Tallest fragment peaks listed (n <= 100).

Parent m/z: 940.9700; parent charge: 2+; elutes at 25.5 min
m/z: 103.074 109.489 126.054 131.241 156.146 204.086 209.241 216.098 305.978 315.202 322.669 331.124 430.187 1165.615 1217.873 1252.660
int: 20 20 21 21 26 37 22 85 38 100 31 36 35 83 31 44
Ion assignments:
216.098 b2
315.202 y3
331.124 b3
430.187 b4
1165.615 y11
1252.660 y12
Likeliest peptide: NTDVAQSPEAPKQEAPAK
Conf.: highly likely
Close rivals: none in contention
Modifications: none
Calculated mass: 1879.9276 Da
Precursor error: -1.1 ppm
Intensity explained: 59%
Backbone bonds with an ion: 6 of 17
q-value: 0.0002
Protein match: Ribosome-binding protein 1 (RRBP1, Q9P2E9)
Location: 609-626
Species: Homo sapiens
Order taken from the database: N1-T2, A5-Q6, P8-A15, P16-K18

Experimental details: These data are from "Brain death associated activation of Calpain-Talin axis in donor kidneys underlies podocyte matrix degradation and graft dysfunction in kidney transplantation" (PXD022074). The sample originates from Homo sapiens. Sample details: run type: fraction series; material: kidney cortex biopsy, pooled; fraction: gel slice 07. Protein cleavage by trypsin. Data acquired on Q Exactive HF.